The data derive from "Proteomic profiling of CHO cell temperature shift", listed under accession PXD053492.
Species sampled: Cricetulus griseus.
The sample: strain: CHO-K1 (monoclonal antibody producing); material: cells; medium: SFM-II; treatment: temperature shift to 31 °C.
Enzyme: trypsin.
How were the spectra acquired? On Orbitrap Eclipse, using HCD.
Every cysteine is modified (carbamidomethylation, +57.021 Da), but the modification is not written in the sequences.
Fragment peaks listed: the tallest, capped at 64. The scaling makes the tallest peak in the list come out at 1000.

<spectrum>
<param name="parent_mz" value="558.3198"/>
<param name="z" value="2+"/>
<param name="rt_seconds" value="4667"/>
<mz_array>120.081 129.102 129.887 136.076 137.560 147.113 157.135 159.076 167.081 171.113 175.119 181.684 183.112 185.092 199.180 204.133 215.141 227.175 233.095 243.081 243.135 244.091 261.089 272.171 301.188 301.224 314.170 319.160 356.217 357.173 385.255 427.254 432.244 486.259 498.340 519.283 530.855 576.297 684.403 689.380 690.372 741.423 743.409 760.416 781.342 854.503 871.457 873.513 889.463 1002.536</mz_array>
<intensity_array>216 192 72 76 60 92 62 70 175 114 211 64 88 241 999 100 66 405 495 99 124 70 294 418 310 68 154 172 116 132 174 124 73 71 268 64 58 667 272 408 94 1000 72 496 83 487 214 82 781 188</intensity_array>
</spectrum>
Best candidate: LLEAIGSLDGK, very high, 99%
Mods: none
Theoretical neutral mass: 1114.6234 Da
Mass error: +1.5 ppm
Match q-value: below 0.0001
Precursor neutral mass: 1114.625 Da
Order not fixed by the main ion series: none
Fragment matches: 199.180 is a2 | 889.463 is y9 | 576.297 is y6 | 760.416 is y8 | 689.380 is y7 | 227.175 is b2 | 871.457 is y9-18 | 129.102 is y1-18 | 1002.536 is y10 | 319.160 is y3 | 314.170 is internal-LEA | 243.135 is internal-LE | 427.254 is b4 | 356.217 is b3 | 171.113 is internal-IG | 204.133 is y2 | 147.113 is y1 | 432.244 is y4 | 519.283 is y5
Looks chimeric with: EMLGGEIIPR/2 at m/z 557.80, with 175.119 is y1 | 261.089 is b2 | 272.171 is y2 | 385.255 is y3 | 498.340 is y4 | 684.403 is y6 | 741.423 is y7 | 854.503 is y8